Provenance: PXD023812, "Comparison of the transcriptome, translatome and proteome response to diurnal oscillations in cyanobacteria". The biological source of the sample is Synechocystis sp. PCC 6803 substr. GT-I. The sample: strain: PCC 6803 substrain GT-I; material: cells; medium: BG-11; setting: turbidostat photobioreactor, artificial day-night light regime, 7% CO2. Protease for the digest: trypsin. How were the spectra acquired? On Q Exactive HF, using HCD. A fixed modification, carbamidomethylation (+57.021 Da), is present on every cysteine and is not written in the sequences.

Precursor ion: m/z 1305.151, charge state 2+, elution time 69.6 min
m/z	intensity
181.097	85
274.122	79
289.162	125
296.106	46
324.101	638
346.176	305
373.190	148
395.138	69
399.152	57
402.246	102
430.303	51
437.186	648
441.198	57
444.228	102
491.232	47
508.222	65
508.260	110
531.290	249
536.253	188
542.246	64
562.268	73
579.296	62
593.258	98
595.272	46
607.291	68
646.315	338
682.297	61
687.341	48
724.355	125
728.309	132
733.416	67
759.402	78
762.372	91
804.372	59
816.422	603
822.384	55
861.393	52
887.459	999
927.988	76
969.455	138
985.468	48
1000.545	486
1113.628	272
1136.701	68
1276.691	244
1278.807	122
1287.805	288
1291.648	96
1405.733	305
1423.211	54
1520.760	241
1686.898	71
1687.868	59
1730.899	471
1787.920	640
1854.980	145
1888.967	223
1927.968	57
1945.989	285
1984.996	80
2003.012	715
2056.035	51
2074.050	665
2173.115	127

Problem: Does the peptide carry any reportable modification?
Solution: No modification to report.

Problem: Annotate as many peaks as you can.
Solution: 887.46 -> y8, 2003.01 -> y19, 2074.05 -> y20, 437.19 -> b3, 1787.92 -> y16, 324.10 -> b2, 816.42 -> y7, 1000.55 -> y9, 1730.90 -> y15, 646.32 -> y5, 1405.73 -> y12, 1945.99 -> y18, 1113.63 -> y10, 531.29 -> y4, 1276.69 -> y11, 1520.76 -> y13, 1888.97 -> y17, 536.25 -> b4, 373.19 -> CLV internal, 2173.12 -> y21, 289.16 -> y2, 508.26 -> a4, 402.25 -> y3, 444.23 -> CLVA internal, 1985.00 -> y19-H2O, 274.12 -> CL internal, 759.40 -> y6, 607.29 -> b5, 579.30 -> a5, 804.37 -> b8-H2O, 1927.97 -> y18-H2O, 822.38 -> b8, 861.39 -> b9-H2O, 2056.04 -> y20-H2O, 296.11 -> a2

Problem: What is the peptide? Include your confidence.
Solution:
* YCLVAGGTGPLDEYLIAGIDEINR (prob. 99%)

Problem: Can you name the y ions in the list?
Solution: y2, y3, y4, y5, y6, y7, y8, y9, y10, y11, y12, y13, y15, y16, y17, y18, y19, y20 and y21.

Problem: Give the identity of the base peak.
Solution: m/z 887.459: y8, the last 8 residues (AGIDEINR), charge 1+.

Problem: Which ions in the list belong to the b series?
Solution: b2, b3, b4, b5 and b8.